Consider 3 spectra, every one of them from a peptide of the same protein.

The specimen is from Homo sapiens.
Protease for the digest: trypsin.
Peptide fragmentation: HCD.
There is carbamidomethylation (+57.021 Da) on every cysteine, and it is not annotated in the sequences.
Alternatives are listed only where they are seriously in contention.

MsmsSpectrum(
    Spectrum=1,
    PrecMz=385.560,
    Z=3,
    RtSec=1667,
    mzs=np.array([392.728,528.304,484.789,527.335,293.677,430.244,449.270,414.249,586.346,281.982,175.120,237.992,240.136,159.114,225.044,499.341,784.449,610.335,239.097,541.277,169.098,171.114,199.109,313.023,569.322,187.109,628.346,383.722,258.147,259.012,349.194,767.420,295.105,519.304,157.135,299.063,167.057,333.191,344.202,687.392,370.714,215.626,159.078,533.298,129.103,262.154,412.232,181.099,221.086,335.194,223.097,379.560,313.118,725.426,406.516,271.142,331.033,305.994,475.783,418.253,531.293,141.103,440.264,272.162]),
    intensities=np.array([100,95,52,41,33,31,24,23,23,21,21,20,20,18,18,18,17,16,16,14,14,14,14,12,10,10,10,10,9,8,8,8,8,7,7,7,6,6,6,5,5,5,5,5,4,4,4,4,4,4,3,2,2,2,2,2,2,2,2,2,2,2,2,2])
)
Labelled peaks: y1+ +R at 175.120; y3+ +SR at 418.253; y5+ +PA at 586.346; y5++ at 293.677; y6+ +T at 687.392; y6++ at 344.202; y7+ +P at 784.449; y7++ at 392.728; y8++ +L at 449.270; y9++ +A at 484.789; y10++ +S at 528.304; b2+ +VS at 187.109; b3+ +A at 258.147; y6-H2O++ at 335.194; y7-NH3+ at 767.420; y7-H2O++ at 383.722; y8-H2O++ at 440.264; y9-H2O++ at 475.783; y10-H2O++ at 519.304; b2-H2O+ at 169.098; b3-H2O+ at 240.136; a2+ at 159.114; precursor-H2O+++ at 379.560; int. SA at 159.078; int. PT-CO at 171.114; int. PT-H2O at 181.099; int. PT at 199.109; int. SAL at 272.162; int. PASR at 412.232; int. PTPASR at 610.335
Peptide call: VSALPTPASRR
Chance of being right: 0.90

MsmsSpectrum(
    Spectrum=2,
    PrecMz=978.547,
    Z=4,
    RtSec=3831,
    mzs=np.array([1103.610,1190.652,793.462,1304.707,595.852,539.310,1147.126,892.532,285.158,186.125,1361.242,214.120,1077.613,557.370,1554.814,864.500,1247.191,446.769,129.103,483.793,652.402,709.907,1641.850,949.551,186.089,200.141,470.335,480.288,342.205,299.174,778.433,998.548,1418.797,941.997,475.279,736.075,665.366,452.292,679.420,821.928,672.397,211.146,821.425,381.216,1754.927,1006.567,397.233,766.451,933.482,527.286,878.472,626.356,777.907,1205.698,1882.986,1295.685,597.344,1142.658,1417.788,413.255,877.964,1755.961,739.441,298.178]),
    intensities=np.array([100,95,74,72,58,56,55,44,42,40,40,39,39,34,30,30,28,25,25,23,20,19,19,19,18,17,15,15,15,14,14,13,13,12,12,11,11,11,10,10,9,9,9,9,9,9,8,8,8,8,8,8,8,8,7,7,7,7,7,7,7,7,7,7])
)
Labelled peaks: y4+ at 470.335; y5+ +S at 557.370; y6+ +D at 672.397; y10+ at 1142.658; y14+ at 1554.814; y14++ at 777.907; y15+ +S at 1641.850; y15++ at 821.425; y16+ +L at 1754.927; y16++ at 877.964; y17+ +Q at 1882.986; y17++ at 941.997; y18++ +I at 998.548; y20++ +PL at 1103.610; y20+++ at 736.075; y21++ +S at 1147.126; y22++ +S at 1190.652; y23++ +L at 1247.191; y24++ +D at 1304.707; y25++ +I at 1361.242; y26++ +L at 1417.788; b2+ +NV at 214.120; b3+ +A at 285.158; b4+ +K at 413.255; b6+ +PS at 597.344; b6++ at 299.174; b8+ +PV at 793.462; b8++ at 397.233; b9+ +V at 892.532; b9++ at 446.769; b10+ +G at 949.551; b10++ at 475.279; b11+ +Q at 1077.613; b11++ at 539.310; b12++ +L at 595.852; b14+ +ID at 1418.797; b14++ at 709.907; b15++ +L at 766.451; y1-H2O+ at 129.103; y17-NH3++ at 933.482; y24-H2O++ at 1295.685; a2+ at 186.125; int. GQ at 186.089; int. AK at 200.141; int. PL at 211.146; int. SPL at 298.178; int. LID at 342.205; int. PSPV at 381.216; int. PLIQ at 452.292; int. PSPVV at 480.288; y15++ iso1 at 821.928; y16++ iso1 at 878.472
Peptide call: NVAKPSPVVGQLIDLSSPLIQLSPEADKENVDSPLLK
Chance of being right: 0.99

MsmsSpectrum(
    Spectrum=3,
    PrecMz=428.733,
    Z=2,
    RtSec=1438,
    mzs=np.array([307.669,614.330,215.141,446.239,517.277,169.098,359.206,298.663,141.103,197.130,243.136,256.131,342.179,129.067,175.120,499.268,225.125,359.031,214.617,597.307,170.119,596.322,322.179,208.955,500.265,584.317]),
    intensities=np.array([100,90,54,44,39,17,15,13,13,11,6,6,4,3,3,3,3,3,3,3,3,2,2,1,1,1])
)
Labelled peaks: y1+ +R at 175.120; y3+ +PS at 359.206; y4+ +S at 446.239; y5+ +A at 517.277; y6+ +P at 614.330; y6++ at 307.669; b2+ +EI at 243.136; y3-NH3+ at 342.179; y4-H2O++ at 214.617; y5-H2O+ at 499.268; y6-H2O+ at 596.322; y6-NH3+ at 597.307; y6-H2O++ at 298.663; b2-H2O+ at 225.125; b3-H2O+ at 322.179; a2+ at 215.141; int. PA-CO at 141.103; int. PA at 169.098; int. PAS at 256.131
Peptide call: EIPASPSR
Chance of being right: 0.99

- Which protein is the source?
  G2 and S phase-expressed protein 1 (GTSE1, Q9NYZ3).

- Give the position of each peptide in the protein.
  EIPASPSR (258-265), VSALPTPASRR (527-537), NVAKPSPVVGQLIDLSSPLIQLSPEADKENVDSPLLK (702-738).

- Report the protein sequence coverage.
  They cover 8% of the protein, 56 of its 739 residues.